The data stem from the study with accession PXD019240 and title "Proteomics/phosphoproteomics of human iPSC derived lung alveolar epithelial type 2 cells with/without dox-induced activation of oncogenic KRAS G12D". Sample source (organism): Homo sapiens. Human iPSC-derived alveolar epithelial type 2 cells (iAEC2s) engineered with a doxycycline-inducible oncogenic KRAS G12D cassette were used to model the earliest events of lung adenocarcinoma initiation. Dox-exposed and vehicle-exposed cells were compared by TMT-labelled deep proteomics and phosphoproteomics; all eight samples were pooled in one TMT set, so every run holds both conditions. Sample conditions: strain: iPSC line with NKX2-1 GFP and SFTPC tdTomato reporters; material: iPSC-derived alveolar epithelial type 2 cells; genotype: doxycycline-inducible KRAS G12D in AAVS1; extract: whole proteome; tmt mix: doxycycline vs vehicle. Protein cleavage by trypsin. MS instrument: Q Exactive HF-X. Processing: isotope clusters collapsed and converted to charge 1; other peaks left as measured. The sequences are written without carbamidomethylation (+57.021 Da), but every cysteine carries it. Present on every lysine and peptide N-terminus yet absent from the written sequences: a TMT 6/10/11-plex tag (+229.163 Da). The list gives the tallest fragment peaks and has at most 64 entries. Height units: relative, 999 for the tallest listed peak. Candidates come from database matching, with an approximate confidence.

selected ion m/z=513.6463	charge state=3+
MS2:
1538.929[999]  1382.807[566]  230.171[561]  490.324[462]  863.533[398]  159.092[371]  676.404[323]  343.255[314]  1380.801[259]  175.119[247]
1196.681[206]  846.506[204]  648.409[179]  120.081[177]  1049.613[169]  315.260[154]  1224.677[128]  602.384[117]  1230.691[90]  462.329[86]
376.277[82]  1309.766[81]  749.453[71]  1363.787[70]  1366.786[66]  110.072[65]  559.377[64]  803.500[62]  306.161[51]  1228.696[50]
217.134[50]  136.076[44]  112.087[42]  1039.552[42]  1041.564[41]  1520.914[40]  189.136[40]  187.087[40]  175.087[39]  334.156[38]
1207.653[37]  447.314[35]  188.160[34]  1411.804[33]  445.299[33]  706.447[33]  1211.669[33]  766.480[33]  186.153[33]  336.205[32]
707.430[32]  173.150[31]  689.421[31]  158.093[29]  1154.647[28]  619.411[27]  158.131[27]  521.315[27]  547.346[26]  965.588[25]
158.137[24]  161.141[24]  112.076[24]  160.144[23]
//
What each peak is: 175.119 y1 +R, 619.411 y3 +SK, 766.480 y4 +F, 863.533 y5 +P, 1049.613 y6 +W, 1196.681 y7 +F, 343.255 b1 +L, 490.324 b2 +F, 676.404 b3 +W, 158.093 y1-NH3, 602.384 y3-NH3, 749.453 y4-NH3, 846.506 y5-NH3, 315.260 a1, 462.329 a2, 648.409 a3, 1538.929 precursor, 306.161 int. FW-CO, 334.156 int. FW, 445.299 int. SK, 689.421 int. PFSK, 112.087 immonium R-NH3, 120.081 immonium F, 159.092 immonium W, 230.171 tag ion
Likeliest peptide: LFWPFSKR
ID confidence: very strong, 99%
Calculated mass: 1537.9175 Da
Precursor mass error: -0.3 ppm
Share of listed intensity explained: 68%
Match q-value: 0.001
Source protein: Rab GTPase-activating protein 1 (RABGAP1, Q9Y3P9)
Measured neutral mass: 1537.917 Da
Residues whose order the peaks leave open: S6-K7